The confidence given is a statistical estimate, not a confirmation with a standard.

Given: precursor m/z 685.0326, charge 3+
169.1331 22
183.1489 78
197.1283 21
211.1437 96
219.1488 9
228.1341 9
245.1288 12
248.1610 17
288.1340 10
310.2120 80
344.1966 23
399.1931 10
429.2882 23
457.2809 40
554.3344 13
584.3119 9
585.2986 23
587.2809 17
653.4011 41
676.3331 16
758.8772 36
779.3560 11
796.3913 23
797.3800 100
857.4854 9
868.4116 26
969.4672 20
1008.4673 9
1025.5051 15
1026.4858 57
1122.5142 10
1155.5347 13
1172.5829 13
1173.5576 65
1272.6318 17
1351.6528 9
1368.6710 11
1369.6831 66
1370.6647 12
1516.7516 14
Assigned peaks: 248.1610 = y2, 585.2986 = y5, 797.3800 = y7, 399.1931 = y7++, 868.4116 = y8, 969.4672 = y9, 1026.4858 = y10, 1173.5576 = y11, 587.2809 = y11++, 1272.6318 = y12, 1369.6831 = y13, 1516.7516 = y14, 758.8772 = y14++, 228.1341 = b3, 1008.4673 = y10-H2O, 1155.5347 = y11-H2O, 1351.6528 = y13-H2O, 676.3331 = y13-H2O++, 169.1331 = int(PV-CO), 183.1489 = int(IP-CO), 197.1283 = int(PV), 211.1437 = int(IP), 245.1288 = int(FP), 310.2120 = int(PLV), 344.1966 = int(VFP), 457.2809 = int(PLVF), 554.3344 = int(PLVFP), 653.4011 = int(PLVFPV)
ID: GGIPLVFPVFGTAPDHAQ[+0.9840]TK
Reliability: 95%
Alternatives: none
Elemental formula: C96H145N23O27; Intensity explained: 86%; Bond coverage: 11 of 19; Taxon: Sordaria macrospora; Residues the ladder does not order: G1-I3, P4-V6, P14-D15, H16-Q18, T19-K20

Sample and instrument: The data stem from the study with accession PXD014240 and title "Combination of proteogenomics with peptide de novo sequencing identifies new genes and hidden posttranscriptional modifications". The sample was taken from Sordaria macrospora. Sample details: strain: R19027 (wild type); genotype: wild type; genome: PRJNA391581; material: mycelium; time: 7 days; medium: BMM liquid medium; method: trypsin digestion, pH 8. Digestion: trypsin.